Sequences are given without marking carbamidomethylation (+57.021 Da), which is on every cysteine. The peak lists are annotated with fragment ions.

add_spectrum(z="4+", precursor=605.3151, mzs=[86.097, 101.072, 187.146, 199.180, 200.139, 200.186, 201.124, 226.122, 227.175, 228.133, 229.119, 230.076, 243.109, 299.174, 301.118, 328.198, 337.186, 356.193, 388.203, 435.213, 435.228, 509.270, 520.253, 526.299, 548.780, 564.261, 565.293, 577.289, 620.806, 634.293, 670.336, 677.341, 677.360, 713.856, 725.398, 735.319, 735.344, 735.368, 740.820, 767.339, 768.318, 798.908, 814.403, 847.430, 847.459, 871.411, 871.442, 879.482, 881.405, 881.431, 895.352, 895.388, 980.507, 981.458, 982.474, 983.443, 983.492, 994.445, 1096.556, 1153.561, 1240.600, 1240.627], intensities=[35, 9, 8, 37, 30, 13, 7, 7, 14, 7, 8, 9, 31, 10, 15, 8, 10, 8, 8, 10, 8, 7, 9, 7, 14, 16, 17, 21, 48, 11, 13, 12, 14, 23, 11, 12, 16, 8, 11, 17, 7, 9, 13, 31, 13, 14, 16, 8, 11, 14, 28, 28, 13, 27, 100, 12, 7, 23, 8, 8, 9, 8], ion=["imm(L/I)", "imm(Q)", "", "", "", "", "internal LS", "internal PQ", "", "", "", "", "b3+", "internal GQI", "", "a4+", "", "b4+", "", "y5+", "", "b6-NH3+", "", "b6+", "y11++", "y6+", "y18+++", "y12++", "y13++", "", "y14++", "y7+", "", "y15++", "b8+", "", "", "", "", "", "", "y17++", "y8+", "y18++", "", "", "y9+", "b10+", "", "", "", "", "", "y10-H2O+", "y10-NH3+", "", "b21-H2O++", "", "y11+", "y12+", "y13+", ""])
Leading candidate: GGQIGLQAPGLSVSGPQGHLESGSGK (high)
Modifications: none
Chemical formula: C102H168N32O36
Calculated monoisotopic mass: 2417.2299 Da
Cleavages seen: 16 of 25
Protein match: Neuroblast differentiation-associated protein AHNAK (AHNAK, Q09666)
Position in protein: 5630-5655
Observed mass: 2417.231 Da

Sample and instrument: The sample was sourced from Homo sapiens. The digestion used trypsin. The peptides were measured on TripleTOF 5600.